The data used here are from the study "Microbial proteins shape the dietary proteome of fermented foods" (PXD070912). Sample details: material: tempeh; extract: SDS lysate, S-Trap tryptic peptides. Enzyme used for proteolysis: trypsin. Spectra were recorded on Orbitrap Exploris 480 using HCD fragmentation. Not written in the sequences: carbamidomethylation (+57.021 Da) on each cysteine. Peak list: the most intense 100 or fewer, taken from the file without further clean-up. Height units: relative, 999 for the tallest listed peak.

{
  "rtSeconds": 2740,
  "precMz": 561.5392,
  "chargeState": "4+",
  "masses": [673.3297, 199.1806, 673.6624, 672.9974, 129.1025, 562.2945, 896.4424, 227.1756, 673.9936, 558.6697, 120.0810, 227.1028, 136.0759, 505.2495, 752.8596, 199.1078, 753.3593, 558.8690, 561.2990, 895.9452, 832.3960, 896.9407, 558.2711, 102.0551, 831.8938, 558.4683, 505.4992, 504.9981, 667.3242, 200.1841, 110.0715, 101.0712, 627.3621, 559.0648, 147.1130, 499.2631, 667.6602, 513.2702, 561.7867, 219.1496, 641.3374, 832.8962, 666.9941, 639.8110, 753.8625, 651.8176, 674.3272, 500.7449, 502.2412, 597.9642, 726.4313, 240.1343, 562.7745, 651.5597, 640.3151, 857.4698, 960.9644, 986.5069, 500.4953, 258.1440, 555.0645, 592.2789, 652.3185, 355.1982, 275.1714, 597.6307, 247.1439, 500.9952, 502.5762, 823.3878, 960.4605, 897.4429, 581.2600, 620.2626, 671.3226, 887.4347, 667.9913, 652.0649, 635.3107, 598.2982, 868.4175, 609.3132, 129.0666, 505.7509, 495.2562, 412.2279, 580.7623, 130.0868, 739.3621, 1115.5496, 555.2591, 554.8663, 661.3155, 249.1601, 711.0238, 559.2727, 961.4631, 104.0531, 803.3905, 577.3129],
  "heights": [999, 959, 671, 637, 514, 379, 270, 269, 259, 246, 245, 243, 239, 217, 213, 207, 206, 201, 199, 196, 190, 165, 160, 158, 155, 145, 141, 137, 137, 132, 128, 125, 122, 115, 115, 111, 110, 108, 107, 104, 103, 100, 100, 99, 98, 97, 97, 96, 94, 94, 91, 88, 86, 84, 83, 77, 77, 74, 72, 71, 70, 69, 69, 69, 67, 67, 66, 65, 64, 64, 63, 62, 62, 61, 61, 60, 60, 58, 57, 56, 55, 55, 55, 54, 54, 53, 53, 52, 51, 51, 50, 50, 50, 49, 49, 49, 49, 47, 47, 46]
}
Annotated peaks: [(101.0712, "Imm-Q"), (102.0551, "Imm-E"), (104.0531, "Imm-M"), (110.0715, "Imm-H"), (129.1025, "y1-H2O"), (130.0868, "y1-NH3"), (136.0759, "Imm-Y"), (147.1130, "y1"), (199.1806, "a2"), (200.1841, "a2 iso1"), (227.1756, "b2"), (258.1440, "y2-NH3"), (275.1714, "y2"), (355.1982, "y6-NH3²⁺"), (412.2279, "y3"), (499.2631, "y4"), (502.2412, "y12³⁺"), (502.5762, "y12³⁺ iso1"), (504.9981, "y17⁴⁺"), (505.2495, "y17⁴⁺ iso1"), (505.4992, "y17⁴⁺ iso2"), (505.7509, "y17⁴⁺ iso3"), (513.2702, "int PEKGT"), (597.6307, "y15³⁺"), (597.9642, "y15³⁺ iso1"), (598.2982, "y15³⁺ iso2"), (627.3621, "y5"), (639.8110, "y10²⁺"), (640.3151, "y10²⁺ iso1"), (672.9974, "y17³⁺"), (673.3297, "y17³⁺ iso1"), (673.6624, "y17³⁺ iso2"), (673.9936, "y17³⁺ iso3"), (726.4313, "y6"), (752.8596, "y12²⁺"), (753.3593, "y12²⁺ iso1"), (753.8625, "y12²⁺ iso2"), (803.3905, "y13²⁺"), (823.3878, "y14-NH3²⁺"), (831.8938, "y14²⁺"), (832.3960, "y14²⁺ iso1"), (832.8962, "y14²⁺ iso2"), (857.4698, "y7"), (887.4347, "y15-NH3²⁺"), (895.9452, "y15²⁺"), (896.4424, "y15²⁺ iso1"), (896.9407, "y15²⁺ iso2"), (897.4429, "y15²⁺ iso3"), (960.4605, "y16²⁺"), (960.9644, "y16²⁺ iso1"), (961.4631, "y16²⁺ iso2"), (986.5069, "y8"), (1115.5496, "y9")]
Ranked matches:
* LLPEKGTPEYEEMVKSHQK: 99%
Modifications: none | Calculated monoisotopic mass: 2242.1304 Da | Bond coverage: 16 of 18 | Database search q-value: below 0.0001 | Measured neutral mass: 2242.128 Da | Order not shown by the fragments: P8-E9